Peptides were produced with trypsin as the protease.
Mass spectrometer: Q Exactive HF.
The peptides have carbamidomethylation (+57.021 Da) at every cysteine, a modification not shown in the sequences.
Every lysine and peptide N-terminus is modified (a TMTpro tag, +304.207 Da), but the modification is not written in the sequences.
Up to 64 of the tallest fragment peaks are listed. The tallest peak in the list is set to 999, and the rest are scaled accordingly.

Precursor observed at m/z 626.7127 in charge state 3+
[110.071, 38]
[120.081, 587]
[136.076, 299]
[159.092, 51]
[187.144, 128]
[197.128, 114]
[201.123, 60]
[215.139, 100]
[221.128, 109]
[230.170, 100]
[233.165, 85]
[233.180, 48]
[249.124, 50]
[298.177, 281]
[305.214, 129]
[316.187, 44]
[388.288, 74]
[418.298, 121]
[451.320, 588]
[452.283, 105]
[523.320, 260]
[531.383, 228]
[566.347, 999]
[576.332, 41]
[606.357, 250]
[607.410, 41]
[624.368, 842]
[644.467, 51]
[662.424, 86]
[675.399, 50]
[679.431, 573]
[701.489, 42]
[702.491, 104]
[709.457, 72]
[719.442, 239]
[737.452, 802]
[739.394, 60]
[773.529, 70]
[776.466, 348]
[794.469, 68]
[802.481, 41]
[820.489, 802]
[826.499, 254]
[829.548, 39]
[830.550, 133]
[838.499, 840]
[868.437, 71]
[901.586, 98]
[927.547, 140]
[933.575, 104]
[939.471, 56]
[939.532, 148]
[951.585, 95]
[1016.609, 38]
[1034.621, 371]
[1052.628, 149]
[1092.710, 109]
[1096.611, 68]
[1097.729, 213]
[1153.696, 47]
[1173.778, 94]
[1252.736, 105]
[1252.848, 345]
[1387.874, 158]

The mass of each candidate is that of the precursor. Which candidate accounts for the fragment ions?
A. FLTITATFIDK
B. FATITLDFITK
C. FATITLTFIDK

Option C. b and y ions matched: 8 for A, 8 for B and 12 for C.

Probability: 99%
Annotated peaks:
| m/z | ion |
|---|---|
| 120.08 | immonium F |
| 187.14 | int TI-CO |
| 197.13 | int TI-H2O |
| 215.14 | int TI |
| 221.13 | int TF-CO |
| 249.12 | int TF |
| 298.18 | int TIT-H2O |
| 305.21 | tag ion |
| 316.19 | int TIT |
| 451.32 | y1 |
| 452.28 | b1 |
| 523.32 | b2 |
| 566.35 | y2 |
| 606.36 | b3-H2O |
| 624.37 | b3 |
| 679.43 | y3 |
| 709.46 | a4 |
| 719.44 | b4-H2O |
| 737.45 | b4 |
| 820.49 | b5-H2O |
| 826.50 | y4 |
| 838.50 | b5 |
| 927.55 | y5 |
| 933.58 | b6-H2O |
| 951.59 | b6 |
| 1034.62 | b7-H2O |
| 1052.63 | b7 |